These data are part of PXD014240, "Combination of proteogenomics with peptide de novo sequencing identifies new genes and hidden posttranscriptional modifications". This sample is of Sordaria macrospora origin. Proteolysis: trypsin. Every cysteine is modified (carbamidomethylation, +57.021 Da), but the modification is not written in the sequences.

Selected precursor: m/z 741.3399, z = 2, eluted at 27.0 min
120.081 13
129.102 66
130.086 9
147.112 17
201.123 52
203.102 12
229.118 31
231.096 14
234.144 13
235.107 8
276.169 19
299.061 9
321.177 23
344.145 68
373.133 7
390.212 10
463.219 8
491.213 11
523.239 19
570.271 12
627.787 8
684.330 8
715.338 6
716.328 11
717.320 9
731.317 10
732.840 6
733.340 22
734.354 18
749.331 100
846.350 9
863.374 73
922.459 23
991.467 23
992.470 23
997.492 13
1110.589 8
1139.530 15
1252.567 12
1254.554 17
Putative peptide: DLDFKNPESDSSK (firm, 99%)
Mods: none; Calculated mass: 1480.6682 Da; Precursor mass error: -2.0 ppm; Share of listed intensity explained: 74%; Bonds covered: 9 of 12; Species: Sordaria macrospora; Observed mass: 1480.665 Da; Cleavage: one end was not made by the enzyme
Peak assignments: 749.331 is y7+ | 863.374 is y8+ | 344.145 is b3+ | 129.102 is y1-H2O+ | 201.123 is a2+ | 229.118 is b2+ | 992.470 is y9+ 13C | 991.467 is y9+ | 321.177 is y3+ | 276.169 is int(FK) | 523.239 is y5+ | 147.112 is y1+ | 234.144 is y2+ | 120.081 is immonium F | 716.328 is b6-NH3+ | 491.213 is b4+ | 390.212 is int(FKN) | 731.317 is y7-H2O+ | 846.350 is y8-NH3+ | 130.086 is y1-NH3+ | 463.219 is a4+ | 715.338 is b6-H2O+